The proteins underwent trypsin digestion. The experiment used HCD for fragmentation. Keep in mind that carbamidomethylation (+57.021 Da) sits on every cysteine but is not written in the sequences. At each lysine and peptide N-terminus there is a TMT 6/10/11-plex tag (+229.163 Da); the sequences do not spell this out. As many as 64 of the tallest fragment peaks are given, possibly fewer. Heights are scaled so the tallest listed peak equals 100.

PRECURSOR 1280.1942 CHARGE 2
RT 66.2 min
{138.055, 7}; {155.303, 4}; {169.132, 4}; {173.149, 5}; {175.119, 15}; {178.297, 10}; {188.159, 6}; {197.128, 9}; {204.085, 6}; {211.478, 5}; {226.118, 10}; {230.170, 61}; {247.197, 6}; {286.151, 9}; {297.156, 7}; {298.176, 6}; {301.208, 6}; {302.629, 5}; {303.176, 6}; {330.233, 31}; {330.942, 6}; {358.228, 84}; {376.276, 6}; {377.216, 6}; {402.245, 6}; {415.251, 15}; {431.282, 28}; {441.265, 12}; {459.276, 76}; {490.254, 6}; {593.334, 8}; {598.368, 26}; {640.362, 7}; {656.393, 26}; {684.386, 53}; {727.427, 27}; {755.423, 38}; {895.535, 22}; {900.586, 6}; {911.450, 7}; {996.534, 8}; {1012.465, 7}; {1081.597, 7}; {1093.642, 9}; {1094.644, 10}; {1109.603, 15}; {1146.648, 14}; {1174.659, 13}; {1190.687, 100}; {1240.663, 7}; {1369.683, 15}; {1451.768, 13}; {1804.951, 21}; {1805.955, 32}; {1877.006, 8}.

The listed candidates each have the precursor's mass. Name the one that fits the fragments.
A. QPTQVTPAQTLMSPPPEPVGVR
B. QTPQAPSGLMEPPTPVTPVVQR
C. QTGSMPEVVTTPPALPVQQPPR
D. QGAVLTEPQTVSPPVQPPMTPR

B: QTPQAPSGLMEPPTPVTPVVQR.

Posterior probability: 0.99
Peak annotations:
- 1190.69: y11
- 358.23: b1
- 459.28: b2
- 230.17: intact tag
- 684.39: b4
- 755.42: b5
- 1805.96: y17+i
- 330.23: a1
- 431.28: a2
- 727.43: a5
- 598.37: y5
- 656.39: a4
- 895.54: y8
- 1804.95: y17
- 1369.68: b11
- 175.12: y1
- 1109.60: b9
- 441.27: b2-H2O
- 226.12: int(PQ)
- 1094.64: y10+i
- 197.13: int(PV)
- 1093.64: y10
- 286.15: y2-NH3
- 996.53: b8
- 297.16: int(PQA)
- 1240.66: b10
- 298.18: int(TPV)
- 402.25: y3
- 303.18: y2
- 169.13: int(PV-CO)